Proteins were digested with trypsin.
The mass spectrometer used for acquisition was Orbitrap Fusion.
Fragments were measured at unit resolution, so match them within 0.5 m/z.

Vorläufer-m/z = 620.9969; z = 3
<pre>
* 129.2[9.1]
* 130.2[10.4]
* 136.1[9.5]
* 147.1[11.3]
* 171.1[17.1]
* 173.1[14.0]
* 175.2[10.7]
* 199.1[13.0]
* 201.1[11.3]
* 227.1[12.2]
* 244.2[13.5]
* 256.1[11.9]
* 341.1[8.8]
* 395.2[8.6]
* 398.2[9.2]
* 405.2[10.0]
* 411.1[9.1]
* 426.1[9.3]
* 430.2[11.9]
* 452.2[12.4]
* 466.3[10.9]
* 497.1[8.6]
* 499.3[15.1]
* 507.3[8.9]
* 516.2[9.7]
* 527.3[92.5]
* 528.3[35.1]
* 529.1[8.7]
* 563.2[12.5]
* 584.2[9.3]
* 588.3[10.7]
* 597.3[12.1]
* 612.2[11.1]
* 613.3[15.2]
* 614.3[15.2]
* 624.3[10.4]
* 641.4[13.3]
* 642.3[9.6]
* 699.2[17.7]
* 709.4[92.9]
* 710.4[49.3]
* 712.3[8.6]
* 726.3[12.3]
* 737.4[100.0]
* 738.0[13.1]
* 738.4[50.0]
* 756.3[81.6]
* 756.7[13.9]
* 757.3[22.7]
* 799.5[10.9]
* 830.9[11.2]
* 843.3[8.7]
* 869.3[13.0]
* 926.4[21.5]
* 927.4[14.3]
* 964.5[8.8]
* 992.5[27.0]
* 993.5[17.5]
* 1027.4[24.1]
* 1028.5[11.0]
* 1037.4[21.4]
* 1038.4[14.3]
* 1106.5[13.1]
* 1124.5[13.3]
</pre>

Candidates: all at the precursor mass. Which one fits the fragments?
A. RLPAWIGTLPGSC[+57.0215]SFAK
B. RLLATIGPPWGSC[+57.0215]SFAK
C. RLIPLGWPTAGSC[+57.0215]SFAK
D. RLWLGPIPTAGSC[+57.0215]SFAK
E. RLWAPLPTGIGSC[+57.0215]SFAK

E = RLWAPLPTGIGSC[+57.0215]SFAK. Matched b and y ions stand at 12 for A, 7 for B, 6 for C, 6 for D and 16 for E.

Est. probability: 99%
Peak assignments: 737.4 (b6+) | 709.4 (a6+) | 527.3 (b4+) | 756.3 (y7+) | 528.3 (b4+ M+1) | 992.5 (b9+) | 1027.4 (y10+) | 926.4 (y9+) | 699.2 (y6+) | 993.5 (b9+ M+1) | 499.3 (a4+) | 927.4 (y9+ M+1) | 1124.5 (y11+) | 1106.5 (y11-H2O+) | 869.3 (y8+) | 563.2 (y11++) | 452.2 (y4+) | 201.1 (y2-NH3+) | 147.1 (y1+) | 612.2 (y5+) | 1028.5 (y10+ M+1) | 624.3 (b5+) | 129.2 (a1+ or y1-H2O+)